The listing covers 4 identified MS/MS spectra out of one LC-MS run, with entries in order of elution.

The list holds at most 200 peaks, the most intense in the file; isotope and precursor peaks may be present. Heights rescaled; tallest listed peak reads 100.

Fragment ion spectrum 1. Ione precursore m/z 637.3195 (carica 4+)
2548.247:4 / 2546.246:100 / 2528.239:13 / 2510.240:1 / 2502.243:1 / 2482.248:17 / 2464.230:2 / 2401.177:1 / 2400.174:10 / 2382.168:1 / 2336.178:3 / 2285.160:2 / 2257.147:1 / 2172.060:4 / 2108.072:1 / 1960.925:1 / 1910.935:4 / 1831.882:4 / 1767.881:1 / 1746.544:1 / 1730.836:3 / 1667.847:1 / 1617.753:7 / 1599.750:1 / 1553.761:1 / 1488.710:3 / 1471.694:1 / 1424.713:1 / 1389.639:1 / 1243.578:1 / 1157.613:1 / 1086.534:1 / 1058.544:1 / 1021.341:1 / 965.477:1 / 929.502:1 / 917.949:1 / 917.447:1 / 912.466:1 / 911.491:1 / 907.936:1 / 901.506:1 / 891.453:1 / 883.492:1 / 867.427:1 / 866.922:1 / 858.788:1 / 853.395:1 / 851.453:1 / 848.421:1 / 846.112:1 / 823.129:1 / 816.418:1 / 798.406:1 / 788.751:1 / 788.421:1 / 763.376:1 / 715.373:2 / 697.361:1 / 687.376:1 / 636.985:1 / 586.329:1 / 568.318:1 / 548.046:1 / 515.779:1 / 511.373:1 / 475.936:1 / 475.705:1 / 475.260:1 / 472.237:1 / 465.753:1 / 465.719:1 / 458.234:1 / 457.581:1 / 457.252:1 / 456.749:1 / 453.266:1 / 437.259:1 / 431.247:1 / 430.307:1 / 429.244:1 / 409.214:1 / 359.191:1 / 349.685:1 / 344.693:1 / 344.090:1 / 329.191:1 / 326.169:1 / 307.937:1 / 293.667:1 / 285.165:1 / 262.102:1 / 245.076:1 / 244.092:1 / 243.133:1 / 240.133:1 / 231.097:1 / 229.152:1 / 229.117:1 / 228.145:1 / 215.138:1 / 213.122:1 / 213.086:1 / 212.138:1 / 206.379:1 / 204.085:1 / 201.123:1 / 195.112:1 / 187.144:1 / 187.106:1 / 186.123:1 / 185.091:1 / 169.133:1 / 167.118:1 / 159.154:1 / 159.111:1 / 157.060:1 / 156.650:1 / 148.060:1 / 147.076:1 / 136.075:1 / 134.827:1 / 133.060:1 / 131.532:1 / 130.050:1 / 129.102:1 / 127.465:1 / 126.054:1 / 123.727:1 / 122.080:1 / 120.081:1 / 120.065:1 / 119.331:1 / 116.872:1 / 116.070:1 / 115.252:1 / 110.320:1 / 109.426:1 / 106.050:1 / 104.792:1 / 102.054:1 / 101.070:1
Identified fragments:
mz,ion
147.076,y1
262.102,y2
1389.639,y11
1488.710,y12
1617.753,y13
1730.836,y14
1831.882,y15
1960.925,y16
228.145,b2
329.191,b3
458.234,b4
586.329,b5
293.667,b5++
715.373,b6
816.418,b7
929.502,b8
1058.544,b9
1157.613,b10
2172.060,b18
1086.534,b18++
2285.160,b19
2400.174,b20
130.050,y1-NH3
244.092,y2-H2O
245.076,y2-NH3
1424.713,y12-CH4SO
1471.694,y12-NH3
1553.761,y13-CH4SO
1599.750,y13-H2O
1767.881,y15-CH4SO
907.936,y15-NH3++
568.318,b5-H2O
697.361,b6-H2O
798.406,b7-H2O
911.491,b8-H2O
1910.935,b16-H2O
2108.072,b18-CH4SO
2336.178,b20-CH4SO
2382.168,b20-H2O
687.376,a6
788.421,a7
901.506,a8
2257.147,a19
2546.246,parent
359.191,int(TEK)
472.237,int(KDID)
101.070,imm(Q)
102.054,imm(E)
120.081,imm(F)
2401.177,b20 M+1
Best match: RATEKETIEVFM(+15.99)RSSFKDIDQ (confidence 90%)

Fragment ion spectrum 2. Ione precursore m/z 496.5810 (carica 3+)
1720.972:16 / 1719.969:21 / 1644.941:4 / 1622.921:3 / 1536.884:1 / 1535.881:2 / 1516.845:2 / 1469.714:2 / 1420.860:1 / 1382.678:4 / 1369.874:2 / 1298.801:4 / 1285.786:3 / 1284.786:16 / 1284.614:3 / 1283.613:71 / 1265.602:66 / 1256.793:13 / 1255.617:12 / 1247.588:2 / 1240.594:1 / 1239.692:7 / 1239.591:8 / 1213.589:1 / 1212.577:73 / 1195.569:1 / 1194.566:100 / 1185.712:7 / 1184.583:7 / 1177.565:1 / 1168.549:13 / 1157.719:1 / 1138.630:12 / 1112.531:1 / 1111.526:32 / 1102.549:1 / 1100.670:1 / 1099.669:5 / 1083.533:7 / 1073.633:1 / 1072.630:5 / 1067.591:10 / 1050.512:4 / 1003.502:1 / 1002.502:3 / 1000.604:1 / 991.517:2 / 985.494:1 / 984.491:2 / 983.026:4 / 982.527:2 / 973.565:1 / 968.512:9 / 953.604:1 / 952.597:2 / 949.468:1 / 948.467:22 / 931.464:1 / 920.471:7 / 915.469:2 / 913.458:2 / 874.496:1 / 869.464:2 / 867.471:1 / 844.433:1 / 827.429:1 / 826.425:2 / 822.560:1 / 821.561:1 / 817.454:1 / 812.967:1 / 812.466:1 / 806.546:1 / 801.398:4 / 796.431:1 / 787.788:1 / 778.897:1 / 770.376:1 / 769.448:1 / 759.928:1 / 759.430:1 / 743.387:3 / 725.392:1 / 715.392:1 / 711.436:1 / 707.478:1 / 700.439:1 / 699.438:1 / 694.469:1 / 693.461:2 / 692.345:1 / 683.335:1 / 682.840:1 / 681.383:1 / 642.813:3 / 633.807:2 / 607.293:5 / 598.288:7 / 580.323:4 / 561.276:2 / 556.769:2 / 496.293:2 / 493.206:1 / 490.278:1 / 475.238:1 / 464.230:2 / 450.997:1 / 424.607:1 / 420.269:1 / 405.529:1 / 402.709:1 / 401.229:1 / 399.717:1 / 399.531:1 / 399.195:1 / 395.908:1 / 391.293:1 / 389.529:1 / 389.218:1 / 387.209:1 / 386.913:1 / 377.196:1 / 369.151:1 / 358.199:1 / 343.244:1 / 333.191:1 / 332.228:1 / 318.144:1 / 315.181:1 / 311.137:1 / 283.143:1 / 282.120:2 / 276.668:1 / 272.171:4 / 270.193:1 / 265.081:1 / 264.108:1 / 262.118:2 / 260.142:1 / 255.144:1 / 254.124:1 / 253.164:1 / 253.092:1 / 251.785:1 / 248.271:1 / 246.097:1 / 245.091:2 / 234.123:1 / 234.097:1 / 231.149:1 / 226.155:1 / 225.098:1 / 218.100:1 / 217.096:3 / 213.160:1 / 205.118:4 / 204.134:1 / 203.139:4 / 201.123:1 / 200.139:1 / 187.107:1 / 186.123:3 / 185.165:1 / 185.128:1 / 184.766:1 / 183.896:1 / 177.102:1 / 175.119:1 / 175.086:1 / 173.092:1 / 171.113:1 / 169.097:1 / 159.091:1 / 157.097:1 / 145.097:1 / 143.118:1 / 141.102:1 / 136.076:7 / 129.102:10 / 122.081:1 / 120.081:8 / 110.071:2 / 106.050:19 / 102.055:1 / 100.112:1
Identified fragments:
mz,ion
106.050,y1
205.118,y2
282.120,b3
369.151,b4
801.398,b7
948.467,b8
1111.526,b9
1212.577,b10
1283.613,b11
1382.678,b12
187.107,y2-H2O
1102.549,y9-NH3
264.108,b3-H2O
1194.566,b10-H2O
1265.602,b11-H2O
682.840,b12-H2O++
683.335,b12-NH3++
254.124,a3
920.471,a8
1083.533,a9
1184.583,a10
1255.617,a11
143.118,int(AV-CO)
145.097,int(TA-CO)
171.113,int(AV)
173.092,int(TA)
201.123,int(SL)
225.098,int(SH)
270.193,int(LR)
283.143,int(YF-CO)
311.137,int(YF)
580.323,int(LRYF)
110.071,imm(H)
120.081,imm(F)
136.076,imm(Y)
949.468,b8 M+1
1112.531,b9 M+1
1195.569,b10-H2O M+1
1213.589,b10 M+1
1284.614,b11 M+1
Best match: GSHSLRYFYTAVS (confidence 99%)

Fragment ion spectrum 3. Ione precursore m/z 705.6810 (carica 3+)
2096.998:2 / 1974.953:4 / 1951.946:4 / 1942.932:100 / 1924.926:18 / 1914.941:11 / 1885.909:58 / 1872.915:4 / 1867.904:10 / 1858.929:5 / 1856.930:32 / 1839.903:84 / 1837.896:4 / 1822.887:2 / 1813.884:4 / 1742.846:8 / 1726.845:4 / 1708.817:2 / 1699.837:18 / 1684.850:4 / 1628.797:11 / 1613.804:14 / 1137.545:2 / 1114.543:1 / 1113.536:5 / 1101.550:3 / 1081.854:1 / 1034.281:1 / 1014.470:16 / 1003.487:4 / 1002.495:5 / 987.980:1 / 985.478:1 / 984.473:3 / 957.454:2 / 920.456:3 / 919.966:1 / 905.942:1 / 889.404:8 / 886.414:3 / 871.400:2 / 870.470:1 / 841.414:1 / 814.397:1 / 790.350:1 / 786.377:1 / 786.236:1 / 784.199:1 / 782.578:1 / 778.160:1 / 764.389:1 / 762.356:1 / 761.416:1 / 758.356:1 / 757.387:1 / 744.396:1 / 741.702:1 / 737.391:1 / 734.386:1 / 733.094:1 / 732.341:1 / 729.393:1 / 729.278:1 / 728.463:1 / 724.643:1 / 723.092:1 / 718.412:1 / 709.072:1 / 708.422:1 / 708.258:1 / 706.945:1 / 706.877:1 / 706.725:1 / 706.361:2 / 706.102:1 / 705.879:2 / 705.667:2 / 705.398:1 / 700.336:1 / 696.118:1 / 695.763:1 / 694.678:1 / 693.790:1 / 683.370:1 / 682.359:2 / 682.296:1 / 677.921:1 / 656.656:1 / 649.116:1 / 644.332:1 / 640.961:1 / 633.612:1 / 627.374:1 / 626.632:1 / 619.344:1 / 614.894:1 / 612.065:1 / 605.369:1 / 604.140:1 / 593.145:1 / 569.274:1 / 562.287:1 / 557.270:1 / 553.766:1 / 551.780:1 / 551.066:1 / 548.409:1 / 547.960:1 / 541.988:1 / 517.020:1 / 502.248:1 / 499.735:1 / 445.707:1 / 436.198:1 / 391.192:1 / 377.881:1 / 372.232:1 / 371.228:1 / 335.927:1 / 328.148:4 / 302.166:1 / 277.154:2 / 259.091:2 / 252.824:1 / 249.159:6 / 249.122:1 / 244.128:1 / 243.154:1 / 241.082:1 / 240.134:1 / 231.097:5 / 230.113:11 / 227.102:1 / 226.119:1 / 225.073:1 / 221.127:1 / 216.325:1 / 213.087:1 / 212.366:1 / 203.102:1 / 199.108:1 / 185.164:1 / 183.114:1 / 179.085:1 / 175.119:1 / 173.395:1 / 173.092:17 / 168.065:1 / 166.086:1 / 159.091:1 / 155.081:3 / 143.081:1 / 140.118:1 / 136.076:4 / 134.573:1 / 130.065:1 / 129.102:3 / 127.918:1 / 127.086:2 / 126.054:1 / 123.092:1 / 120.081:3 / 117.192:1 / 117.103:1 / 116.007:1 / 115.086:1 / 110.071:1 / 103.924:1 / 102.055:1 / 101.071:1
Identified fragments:
mz,ion
173.092,y2
230.113,y3
758.356,y7
886.414,y8
957.454,y9
1014.470,y10
1113.536,y11
557.270,y11++
1856.930,y17
259.091,b2
889.404,b7
1002.495,b8
1101.550,b9
757.387,b13++
1628.797,b14
1699.837,b15
1885.909,b16
1942.932,b17
155.081,y2-H2O
1742.846,y16-NH3
1839.903,y17-NH3
919.966,y17-H2O++
920.456,y17-NH3++
241.082,b2-H2O
871.400,b7-H2O
436.198,b7-H2O++
984.473,b8-H2O
841.414,b15-H2O++
1867.904,b16-H2O
1924.926,b17-H2O
102.055,a1
231.097,a2
328.148,a3
1914.941,a17
199.108,int(EP-CO)
213.087,int(PD)
227.102,int(EP)
744.396,int(PDRYVI)
101.071,imm(Q)
136.076,imm(Y)
159.091,imm(W)
985.478,b8-H2O M+1
1114.543,y11 M+1
Best match: EEPDRYVIVGAQRDAWGPG (confidence 99%)

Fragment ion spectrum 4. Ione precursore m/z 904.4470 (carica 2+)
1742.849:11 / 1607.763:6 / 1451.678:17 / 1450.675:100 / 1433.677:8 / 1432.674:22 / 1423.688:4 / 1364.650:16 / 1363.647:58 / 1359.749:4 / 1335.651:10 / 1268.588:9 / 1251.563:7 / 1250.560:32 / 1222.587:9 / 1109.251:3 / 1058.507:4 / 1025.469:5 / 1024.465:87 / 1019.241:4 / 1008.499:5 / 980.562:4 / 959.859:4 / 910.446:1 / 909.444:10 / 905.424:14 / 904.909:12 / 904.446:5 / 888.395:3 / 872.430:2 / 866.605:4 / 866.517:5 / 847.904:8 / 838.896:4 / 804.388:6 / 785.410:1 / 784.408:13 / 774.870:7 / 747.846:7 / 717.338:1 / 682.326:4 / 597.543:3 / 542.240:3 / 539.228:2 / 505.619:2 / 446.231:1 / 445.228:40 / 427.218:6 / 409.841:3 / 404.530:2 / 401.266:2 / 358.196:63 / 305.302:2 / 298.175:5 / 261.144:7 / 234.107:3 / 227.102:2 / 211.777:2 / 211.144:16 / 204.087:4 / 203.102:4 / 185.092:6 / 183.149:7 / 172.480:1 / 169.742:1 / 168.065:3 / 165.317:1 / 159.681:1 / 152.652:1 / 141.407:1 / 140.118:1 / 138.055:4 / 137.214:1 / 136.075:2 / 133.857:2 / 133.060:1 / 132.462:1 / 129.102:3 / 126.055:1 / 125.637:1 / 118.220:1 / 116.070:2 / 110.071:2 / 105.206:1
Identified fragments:
mz,ion
261.144,y2
358.196,y3
445.228,y4
784.408,y7
909.444,b9
1024.465,b10
1250.560,b12
1363.647,b13
682.326,b13++
1450.675,b14
427.218,y4-H2O
1432.674,b14-H2O
234.107,a3
1335.651,a13
183.149,int(PL-CO)
185.092,int(SP)
211.144,int(PL)
227.102,int(PE)
298.175,int(ISP)
446.231,y4 M+1
785.410,y7 M+1
910.446,b9 M+1
1025.469,b10 M+1
1251.563,b12 M+1
1364.650,b13 M+1
1433.677,b14-H2O M+1
1451.678,b14 M+1
Best match: SSSFSRSGLDPEISPLE (confidence 90%)

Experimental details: Sampled organism(s): Bos taurus. Was there a digestion step? No, the peptides were measured without protease treatment.